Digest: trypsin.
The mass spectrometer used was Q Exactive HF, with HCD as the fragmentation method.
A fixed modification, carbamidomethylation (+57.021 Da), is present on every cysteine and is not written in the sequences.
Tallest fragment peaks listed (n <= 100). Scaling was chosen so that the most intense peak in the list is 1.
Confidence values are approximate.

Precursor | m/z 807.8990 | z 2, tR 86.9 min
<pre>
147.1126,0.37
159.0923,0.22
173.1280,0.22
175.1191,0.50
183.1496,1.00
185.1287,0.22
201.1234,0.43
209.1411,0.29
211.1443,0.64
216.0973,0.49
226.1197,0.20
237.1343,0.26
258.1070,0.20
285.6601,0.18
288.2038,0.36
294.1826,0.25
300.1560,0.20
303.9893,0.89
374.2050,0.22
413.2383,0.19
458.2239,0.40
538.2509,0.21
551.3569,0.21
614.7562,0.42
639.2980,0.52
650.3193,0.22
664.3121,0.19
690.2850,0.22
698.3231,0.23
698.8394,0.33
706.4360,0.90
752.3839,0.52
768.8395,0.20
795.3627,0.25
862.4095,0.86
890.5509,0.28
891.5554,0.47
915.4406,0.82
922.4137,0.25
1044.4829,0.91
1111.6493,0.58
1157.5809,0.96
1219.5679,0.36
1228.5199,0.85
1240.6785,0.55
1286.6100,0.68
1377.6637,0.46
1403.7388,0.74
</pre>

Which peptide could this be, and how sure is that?
LSQELEYITEDFK
Certainty: 99%

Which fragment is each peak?
147.1126 (y1), 173.1280 (a2), 201.1234 (b2), 294.1826 (y2), 458.2239 (b4), 538.2509 (y4), 639.2980 (y5), 698.8394 (y11-H2O++), 752.3839 (y6), 915.4406 (y7), 1044.4829 (y8), 1157.5809 (y9), 1286.6100 (y10)